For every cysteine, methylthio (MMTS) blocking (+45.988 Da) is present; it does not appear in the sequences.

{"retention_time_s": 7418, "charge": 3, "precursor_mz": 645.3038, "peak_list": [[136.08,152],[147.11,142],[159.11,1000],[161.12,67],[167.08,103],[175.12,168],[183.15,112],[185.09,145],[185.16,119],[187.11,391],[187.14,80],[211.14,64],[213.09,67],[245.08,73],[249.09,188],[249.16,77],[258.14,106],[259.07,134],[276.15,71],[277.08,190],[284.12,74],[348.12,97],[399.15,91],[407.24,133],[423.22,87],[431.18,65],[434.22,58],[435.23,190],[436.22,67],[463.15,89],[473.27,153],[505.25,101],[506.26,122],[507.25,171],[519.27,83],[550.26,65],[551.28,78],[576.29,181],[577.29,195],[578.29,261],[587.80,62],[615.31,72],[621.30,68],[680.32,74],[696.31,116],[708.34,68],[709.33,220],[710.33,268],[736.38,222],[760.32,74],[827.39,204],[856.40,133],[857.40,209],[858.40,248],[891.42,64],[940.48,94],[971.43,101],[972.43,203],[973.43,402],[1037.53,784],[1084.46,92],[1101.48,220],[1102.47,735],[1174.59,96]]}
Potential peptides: {"M[Oxidation]EADPSLHPLFEQFEK": 0.99}
Precursor mass error: -1.7 ppm; Bond coverage: 12 of 15; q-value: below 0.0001; Species: Saccharomyces cerevisiae; Neutral mass: 1932.890 Da
Labelled peaks: 147.11 y1 | 276.15 y2 | 423.22 y3 | 551.28 y4 | 680.32 y5 | 827.39 y6 | 940.48 y7 | 1037.53 y8 | 519.27 y8²⁺ | 1174.59 y9 | 587.80 y9²⁺ | 736.38 y12²⁺ | 277.08 b2 | 348.12 b3 | 463.15 b4 | 760.32 b7 | 258.14 y2-H2O | 213.09 b2-CH4SO | 259.07 b2-H2O | 284.12 b3-CH4SO | 399.15 b4-CH4SO | 696.31 b7-CH4SO | 249.09 a2 | 435.23 PSLH internal | 615.31 PLFEQ internal

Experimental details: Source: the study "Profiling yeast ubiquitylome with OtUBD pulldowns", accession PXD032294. Sample species: Saccharomyces cerevisiae. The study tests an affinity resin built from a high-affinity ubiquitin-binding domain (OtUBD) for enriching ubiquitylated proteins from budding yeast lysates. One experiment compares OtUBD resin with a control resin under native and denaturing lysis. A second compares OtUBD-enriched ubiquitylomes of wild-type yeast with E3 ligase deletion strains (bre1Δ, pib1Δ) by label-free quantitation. Digestion: trypsin. Instrument used: Q Exactive.